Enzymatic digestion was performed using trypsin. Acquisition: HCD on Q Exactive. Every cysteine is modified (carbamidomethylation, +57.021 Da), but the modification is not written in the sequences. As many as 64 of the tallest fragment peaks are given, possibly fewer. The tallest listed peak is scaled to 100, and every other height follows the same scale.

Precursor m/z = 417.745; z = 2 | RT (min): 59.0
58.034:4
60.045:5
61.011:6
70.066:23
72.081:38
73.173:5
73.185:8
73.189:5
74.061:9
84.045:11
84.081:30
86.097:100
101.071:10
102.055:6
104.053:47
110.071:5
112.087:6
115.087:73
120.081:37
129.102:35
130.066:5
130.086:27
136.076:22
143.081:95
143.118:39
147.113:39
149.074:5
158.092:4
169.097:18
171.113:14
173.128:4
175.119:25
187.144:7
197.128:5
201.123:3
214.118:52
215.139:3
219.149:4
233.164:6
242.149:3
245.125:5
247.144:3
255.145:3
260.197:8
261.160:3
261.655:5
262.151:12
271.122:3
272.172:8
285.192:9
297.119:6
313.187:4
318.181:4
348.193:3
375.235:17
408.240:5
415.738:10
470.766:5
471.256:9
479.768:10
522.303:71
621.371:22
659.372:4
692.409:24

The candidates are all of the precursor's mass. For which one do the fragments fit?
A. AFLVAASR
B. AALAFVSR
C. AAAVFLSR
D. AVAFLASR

AAAVFLSR, candidate C. How many b and y ions does each candidate match? 2 for A, 4 for B, 10 for C and 4 for D.

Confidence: firm, 99%
What each peak is: 86.097 immonium L/I, 143.081 b2, 115.087 a2, 522.303 y4, 214.118 b3, 143.118 AV-CO internal, 72.081 immonium V, 120.081 immonium F, 175.119 y1, 692.409 y6, 621.371 y5, 375.235 y3, 171.113 AV internal, 262.151 y2, 285.192 a4, 112.087 immonium R-NH3, 233.164 FL-CO internal, 245.125 y2-NH3, 261.655 y4^2, 60.045 immonium S, 158.092 y1-NH3, 313.187 b4, 219.149 VF-CO internal, 173.128 LS-CO internal, 318.181 AVF internal, 242.149 AAV internal, 247.144 VF internal, 261.160 FL internal, 348.193 FLS internal, 201.123 LS internal